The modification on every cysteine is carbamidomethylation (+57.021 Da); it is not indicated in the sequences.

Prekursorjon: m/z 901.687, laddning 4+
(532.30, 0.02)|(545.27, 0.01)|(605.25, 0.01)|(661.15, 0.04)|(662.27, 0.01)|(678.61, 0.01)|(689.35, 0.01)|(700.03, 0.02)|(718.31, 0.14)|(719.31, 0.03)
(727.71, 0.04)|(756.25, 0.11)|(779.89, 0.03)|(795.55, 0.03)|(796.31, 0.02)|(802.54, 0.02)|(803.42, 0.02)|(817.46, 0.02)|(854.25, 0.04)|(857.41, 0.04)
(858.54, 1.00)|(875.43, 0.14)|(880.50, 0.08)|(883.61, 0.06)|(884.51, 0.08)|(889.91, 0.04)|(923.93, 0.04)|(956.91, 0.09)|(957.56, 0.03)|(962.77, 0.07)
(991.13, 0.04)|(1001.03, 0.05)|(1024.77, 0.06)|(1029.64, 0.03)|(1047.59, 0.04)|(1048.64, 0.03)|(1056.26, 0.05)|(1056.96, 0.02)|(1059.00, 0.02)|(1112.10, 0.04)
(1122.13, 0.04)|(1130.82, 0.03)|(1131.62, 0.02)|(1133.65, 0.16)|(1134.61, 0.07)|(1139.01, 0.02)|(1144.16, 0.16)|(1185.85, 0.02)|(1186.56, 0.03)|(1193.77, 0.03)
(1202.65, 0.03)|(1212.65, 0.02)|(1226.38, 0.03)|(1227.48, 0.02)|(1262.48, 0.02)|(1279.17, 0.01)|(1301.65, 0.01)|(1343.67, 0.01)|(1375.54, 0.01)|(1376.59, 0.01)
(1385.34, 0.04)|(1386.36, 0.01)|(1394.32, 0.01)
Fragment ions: none
Candidates, best first: no peptide assigned

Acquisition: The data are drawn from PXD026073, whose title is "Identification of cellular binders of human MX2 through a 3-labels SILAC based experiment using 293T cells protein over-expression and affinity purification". The sample originates from Homo sapiens. Digestion was done with trypsin. Which instrument? LTQ Orbitrap Velos. Fragment masses are of low resolution, good to about 0.5 m/z.